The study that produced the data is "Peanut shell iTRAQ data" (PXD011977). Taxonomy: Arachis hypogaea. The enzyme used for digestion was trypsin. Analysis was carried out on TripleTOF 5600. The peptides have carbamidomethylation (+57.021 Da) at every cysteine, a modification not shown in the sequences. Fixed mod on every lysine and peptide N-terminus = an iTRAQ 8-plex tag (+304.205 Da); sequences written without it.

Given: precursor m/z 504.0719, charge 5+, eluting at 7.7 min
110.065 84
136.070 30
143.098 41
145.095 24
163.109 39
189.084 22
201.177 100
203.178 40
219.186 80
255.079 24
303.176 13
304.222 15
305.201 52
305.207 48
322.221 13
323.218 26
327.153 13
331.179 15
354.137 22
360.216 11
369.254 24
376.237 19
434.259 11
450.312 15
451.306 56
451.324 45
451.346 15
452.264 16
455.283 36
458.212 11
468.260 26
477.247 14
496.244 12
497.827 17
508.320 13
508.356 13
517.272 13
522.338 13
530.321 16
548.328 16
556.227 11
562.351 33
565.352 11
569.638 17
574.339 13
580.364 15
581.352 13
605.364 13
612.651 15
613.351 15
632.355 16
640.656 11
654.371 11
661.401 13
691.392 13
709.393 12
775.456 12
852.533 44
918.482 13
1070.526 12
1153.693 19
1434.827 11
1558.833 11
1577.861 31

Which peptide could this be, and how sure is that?
KDGLMATHDEETEK
Conf.: 99%
Runners-up: none

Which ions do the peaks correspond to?
b1(2+) 369.254, y1 451.324, b3(2+) 455.283, y2-H2O 562.351, b10(3+) 569.638, y2 580.364, b11(3+) 612.651, b7-H2O(2+) 654.371, b2 852.533, b11(2+) 918.482, b5 1153.693, b9 1577.861

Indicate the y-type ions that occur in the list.
y1 and y2.

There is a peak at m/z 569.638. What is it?
That peak, m/z 569.638, is b10(3+): the first 10 residues (KDGLMATHDE), charge 3+.

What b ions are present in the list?
b1, b2, b3, b5, b9, b10 and b11.